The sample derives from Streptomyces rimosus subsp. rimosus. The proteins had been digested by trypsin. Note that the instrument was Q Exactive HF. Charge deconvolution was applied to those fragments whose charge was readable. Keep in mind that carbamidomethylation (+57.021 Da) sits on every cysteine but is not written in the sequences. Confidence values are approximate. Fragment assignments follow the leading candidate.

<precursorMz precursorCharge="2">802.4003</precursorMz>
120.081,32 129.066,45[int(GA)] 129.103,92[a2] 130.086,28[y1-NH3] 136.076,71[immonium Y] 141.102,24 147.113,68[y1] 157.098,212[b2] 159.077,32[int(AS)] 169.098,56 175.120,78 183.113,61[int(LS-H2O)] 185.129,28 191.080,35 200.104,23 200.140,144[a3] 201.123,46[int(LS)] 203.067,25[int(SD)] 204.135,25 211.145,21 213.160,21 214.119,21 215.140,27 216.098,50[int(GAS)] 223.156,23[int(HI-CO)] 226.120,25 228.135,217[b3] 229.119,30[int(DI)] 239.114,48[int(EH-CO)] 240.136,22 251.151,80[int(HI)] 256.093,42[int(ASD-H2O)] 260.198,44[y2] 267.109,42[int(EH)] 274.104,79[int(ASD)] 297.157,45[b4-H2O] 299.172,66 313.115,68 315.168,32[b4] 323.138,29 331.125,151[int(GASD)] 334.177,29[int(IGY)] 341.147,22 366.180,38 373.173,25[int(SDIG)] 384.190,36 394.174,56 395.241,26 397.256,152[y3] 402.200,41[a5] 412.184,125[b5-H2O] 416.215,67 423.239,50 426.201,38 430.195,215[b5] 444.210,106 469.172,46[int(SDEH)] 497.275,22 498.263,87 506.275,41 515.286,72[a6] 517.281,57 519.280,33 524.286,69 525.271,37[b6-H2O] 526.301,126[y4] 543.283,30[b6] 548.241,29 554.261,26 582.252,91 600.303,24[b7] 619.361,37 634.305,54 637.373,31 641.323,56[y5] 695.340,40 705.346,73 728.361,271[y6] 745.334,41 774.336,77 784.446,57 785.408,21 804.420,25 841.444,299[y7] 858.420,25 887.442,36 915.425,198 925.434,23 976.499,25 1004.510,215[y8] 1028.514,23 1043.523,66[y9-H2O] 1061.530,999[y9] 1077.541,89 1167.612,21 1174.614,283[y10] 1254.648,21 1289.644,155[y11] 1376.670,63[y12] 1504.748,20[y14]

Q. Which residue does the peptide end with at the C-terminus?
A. K = lysine.

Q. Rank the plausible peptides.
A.
1. VGASDIGYLSDEHIK (99%)

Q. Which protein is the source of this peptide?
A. Lipoprotein (SRIMR7_21695, A0ABY3Z5D8), residues 134 to 148.

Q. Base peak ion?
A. The peak at m/z 1061.530 is the ion y9, which here means the last 9 residues (GYLSDEHIK), charge 1+.

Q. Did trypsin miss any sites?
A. Zero missed sites.

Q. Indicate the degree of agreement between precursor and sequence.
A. -1.8 ppm, based on a calculated m/z of 802.4018.